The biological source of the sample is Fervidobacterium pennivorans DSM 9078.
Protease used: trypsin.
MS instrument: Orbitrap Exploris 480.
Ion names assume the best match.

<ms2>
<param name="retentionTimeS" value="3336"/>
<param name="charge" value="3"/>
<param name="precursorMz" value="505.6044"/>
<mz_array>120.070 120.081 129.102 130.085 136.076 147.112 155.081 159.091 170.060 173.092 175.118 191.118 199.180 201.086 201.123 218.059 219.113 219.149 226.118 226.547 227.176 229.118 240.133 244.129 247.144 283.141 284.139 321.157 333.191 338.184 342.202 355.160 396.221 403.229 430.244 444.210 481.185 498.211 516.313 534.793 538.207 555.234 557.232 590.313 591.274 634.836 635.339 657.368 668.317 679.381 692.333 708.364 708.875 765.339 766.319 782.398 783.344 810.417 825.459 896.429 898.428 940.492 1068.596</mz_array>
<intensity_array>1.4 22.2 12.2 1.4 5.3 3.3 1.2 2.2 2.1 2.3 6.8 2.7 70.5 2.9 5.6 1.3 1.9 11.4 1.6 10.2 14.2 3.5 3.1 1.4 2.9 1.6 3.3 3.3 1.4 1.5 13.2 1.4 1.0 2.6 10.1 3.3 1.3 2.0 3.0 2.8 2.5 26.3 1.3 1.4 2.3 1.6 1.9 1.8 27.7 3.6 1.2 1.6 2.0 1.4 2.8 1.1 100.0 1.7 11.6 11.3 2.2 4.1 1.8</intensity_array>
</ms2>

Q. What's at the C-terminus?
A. Lysine (K).

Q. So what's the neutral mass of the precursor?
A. 1513.791 Da, obtained as 3 × (m/z − 1.00728).

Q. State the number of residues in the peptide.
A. Peptide length = 13 residues.

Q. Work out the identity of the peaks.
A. 147.112 = y1, 333.191 = y2, 430.244 = y3, 657.368 = y5, 825.459 = y7, 940.492 = y8, 534.793 = y9²⁺, 634.836 = y11²⁺, 708.364 = y12²⁺, 247.144 = b2, 129.102 = y1-H2O, 130.085 = y1-NH3, 590.313 = y10-H2O²⁺, 219.149 = a2, 120.081 = Imm-F, 159.091 = Imm-W, 635.339 = y11²⁺ M+1

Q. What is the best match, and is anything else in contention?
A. VFAEKDPANLPWK 99%
Probably mixed in: LIDIGC[Carbamidomethyl]YR/2 at m/z 505.26, with 175.118 = y1, 227.176 = b2, 338.184 = y2, 342.202 = b3, 498.211 = y3, 555.234 = y4, 668.317 = y5, 783.344 = y6, 896.429 = y7